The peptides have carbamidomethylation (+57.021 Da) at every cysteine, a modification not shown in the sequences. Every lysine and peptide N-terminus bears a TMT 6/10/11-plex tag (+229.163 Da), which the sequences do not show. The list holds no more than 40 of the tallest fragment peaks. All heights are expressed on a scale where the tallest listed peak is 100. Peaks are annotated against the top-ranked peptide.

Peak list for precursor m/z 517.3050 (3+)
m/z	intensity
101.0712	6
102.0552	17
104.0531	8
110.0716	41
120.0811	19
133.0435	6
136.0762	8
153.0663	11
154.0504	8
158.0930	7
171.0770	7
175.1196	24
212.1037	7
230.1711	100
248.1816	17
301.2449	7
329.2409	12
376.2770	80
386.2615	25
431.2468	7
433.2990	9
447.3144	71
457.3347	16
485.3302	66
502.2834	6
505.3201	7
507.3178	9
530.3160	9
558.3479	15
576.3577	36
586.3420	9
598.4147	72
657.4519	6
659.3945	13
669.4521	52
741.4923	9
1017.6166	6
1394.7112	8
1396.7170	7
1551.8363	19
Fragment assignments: whole tag 230.1711; y1 376.2770; b4 598.4147; y2 447.3144; b3 485.3302; b5 669.4521; y3 576.3577; b2 386.2615; immonium E 102.0552; a3 457.3347; y3-H2O 558.3479; y4-CH4SO 659.3945; b1 329.2409; immonium M 104.0531; a1 301.2449
Best match: VGVLAASM(+15.99)EAK
Probability correct: 0.99
Mods: oxidation on M8
Elemental formula: C62[13C]8H122N14[15N]2O20S
Calculated monoisotopic mass: 1548.8951 Da
Precursor error: -1.2 ppm
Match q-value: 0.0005
Stretches of unproven order: A6-M8

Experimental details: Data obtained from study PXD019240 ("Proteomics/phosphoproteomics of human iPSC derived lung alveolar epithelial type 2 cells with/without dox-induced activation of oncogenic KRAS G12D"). Material from Homo sapiens was analysed. The proteins underwent trypsin digestion. Spectrometer: Q Exactive HF-X. Fragment m/z values are singly charged equivalents where a charge could be assigned, and as recorded otherwise.